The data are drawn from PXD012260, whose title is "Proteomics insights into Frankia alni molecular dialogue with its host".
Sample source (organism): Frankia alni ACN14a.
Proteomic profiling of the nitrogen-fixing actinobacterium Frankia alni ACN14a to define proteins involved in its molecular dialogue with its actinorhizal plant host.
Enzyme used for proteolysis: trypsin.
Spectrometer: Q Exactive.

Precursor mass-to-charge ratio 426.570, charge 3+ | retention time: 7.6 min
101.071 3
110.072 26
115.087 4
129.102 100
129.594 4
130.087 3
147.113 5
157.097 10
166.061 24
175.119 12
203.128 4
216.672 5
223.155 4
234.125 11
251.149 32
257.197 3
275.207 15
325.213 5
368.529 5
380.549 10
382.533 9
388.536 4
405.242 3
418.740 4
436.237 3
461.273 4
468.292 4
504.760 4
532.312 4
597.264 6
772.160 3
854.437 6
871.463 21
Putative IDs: {"GVIHPNQAAN[Deamidated]KK": "99%"}
Explained intensity: 70%; Backbone bonds with an ion: 7 of 11; Source protein: Small ribosomal subunit protein bS20 (rpsT, Q0RP83); Residues the ladder does not order: G1-V2, P5-Q7, A9-N10
Marked peaks: Q immonium (101.071), H immonium (110.072), a2 (129.102), y2-NH3 2+ (129.594), y1-NH3 (130.087), y1 (147.113), b2 (157.097), int. IH-CO (223.155), int. IH (251.149), y2-H2O (257.197), y2 (275.207), y8 2+ (436.237), y4 (461.273), y9 2+ (504.760), y5 (532.312), int. PNQAAN[Deamidated] (597.264), y8-NH3 (854.437), y8 (871.463)